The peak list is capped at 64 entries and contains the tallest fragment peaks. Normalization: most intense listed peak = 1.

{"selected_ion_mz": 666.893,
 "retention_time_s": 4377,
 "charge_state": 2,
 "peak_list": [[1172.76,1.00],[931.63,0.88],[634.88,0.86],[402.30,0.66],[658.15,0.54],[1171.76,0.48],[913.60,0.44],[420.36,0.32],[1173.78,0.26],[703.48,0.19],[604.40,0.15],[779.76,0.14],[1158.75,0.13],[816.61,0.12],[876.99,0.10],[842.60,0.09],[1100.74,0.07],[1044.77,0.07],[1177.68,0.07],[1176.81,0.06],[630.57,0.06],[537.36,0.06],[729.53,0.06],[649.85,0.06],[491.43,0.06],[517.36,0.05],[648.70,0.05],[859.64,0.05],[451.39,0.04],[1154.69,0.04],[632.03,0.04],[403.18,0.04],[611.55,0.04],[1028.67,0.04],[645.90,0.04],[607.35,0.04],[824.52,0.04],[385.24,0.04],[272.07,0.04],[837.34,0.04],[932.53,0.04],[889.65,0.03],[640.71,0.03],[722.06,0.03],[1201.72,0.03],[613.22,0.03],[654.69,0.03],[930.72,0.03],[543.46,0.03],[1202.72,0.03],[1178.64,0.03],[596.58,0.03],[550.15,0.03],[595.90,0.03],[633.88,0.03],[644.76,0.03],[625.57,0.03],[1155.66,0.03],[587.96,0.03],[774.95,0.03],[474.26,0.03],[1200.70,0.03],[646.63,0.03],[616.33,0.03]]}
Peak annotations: y3 +LNR at 402.30; y4 +D at 517.36; y5 +L at 630.57; y6 +V at 729.53; y7 +L at 842.60; y8 +A at 913.60; b1 +[TMTpro]-D at 420.36; b2 +A at 491.43; b3 +L at 604.40; b4 +V at 703.48; b5 +L at 816.61; b6 +D at 931.63; b7 +L at 1044.77; b8 +N at 1158.75; y3-NH3 at 385.24; y7-H2O at 824.52; precursor-H2O++ at 658.15; y3 13C at 403.18; b6 13C at 932.53
Peptide call: [TMTpro]-DALVLDLNR (secure, 99%)
Modifications: a TMTpro tag on the N-terminus; Elemental formula: C52[13C]7H102N14[15N]2O18; Calculated monoisotopic mass: 1331.7734 Da; Cleavages seen: 8 of 8; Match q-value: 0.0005; Observed mass: 1331.771 Da

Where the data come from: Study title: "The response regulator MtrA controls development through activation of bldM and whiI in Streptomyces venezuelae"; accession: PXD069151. This sample is of Streptomyces venezuelae origin. The study asks how the response regulator MtrA controls development in Streptomyces venezuelae, whose deletion mutant is bald on R2YE but sporulates on MYM agar. Wild-type and mtrA deletion strains were grown on MYM or R2YE (without glucose) agar and compared by TMT-multiplexed proteomics. Recorded for this sample: strain: NRRL B-65442; material: mycelium from agar colonies; time: 5 days; mixed channels: wild type and mtrA deletion, each on MYM agar and R2YE agar; genome: NZ_CP018074.1. enzyme=trypsin. How were the spectra acquired? On Orbitrap Eclipse, using CID. Fragment masses are of low resolution, good to about 0.5 m/z.